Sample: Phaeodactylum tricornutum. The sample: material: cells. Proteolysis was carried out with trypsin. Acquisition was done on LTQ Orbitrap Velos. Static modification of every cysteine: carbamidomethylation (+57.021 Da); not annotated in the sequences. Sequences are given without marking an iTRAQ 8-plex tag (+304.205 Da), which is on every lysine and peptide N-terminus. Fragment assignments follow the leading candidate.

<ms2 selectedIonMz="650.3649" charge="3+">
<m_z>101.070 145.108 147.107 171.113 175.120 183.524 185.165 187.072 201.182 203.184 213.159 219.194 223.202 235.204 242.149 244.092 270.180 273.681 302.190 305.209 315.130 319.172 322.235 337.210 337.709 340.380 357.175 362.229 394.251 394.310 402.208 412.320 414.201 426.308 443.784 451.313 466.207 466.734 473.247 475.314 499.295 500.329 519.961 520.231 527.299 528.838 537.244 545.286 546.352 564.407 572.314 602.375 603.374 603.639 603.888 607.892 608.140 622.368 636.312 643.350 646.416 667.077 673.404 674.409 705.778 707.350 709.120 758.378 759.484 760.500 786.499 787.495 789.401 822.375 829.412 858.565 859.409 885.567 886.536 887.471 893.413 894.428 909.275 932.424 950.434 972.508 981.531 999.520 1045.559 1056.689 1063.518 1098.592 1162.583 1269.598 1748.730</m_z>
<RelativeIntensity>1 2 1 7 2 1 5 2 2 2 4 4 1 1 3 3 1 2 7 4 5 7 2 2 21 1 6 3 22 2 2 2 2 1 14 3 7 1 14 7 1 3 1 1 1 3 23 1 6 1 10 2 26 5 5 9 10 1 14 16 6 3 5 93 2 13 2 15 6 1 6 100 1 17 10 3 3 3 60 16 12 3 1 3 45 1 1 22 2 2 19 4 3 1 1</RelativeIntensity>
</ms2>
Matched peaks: b6 = 787.495, b5 = 674.409, y10 = 950.434, b4 = 603.374, y5 = 537.244, y11-CH4SO = 999.520, y11 = 1063.518, y8 = 822.375, y7-CH4SO = 643.350, y8-CH4SO = 758.378, y6 = 636.312, y5-CH4SO = 473.247, y7 = 707.350, y9 = 893.413, y6-CH4SO = 572.314, y9-CH4SO = 829.412, y3 = 319.172, b2 = 475.314, y4 = 466.207, internal LG = 171.113, a5 = 646.416, b3 = 546.352, internal LGAD = 357.175, internal LV-CO = 185.165, internal GADA = 315.130, y12-CH4SO = 1098.592, internal LV = 213.159, y12 = 1162.583, b1 = 362.229, internal GAD = 244.092, internal LAG = 242.149, y10-H2O = 932.424, y1 = 175.120, y4-CH4SO = 402.208, internal AD = 187.072, internal VLG = 270.180
ID: GLAGALVLGADAVAM[Oxidation]GSR 99%
Mods: oxidation on M15
Formula: C76[13C]7H145N24[15N]O26S
Theoretical neutral mass: 1948.0719 Da
Precursor error: +0.5 ppm
Bond coverage: 16 of 17
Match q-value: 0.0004
Protein: Nitronate monooxygenase (PTTT1_LOCUS27534, A0A8J9S8U5)
Precursor neutral mass: 1948.073 Da
Order not fixed by the main ion series: G16-S17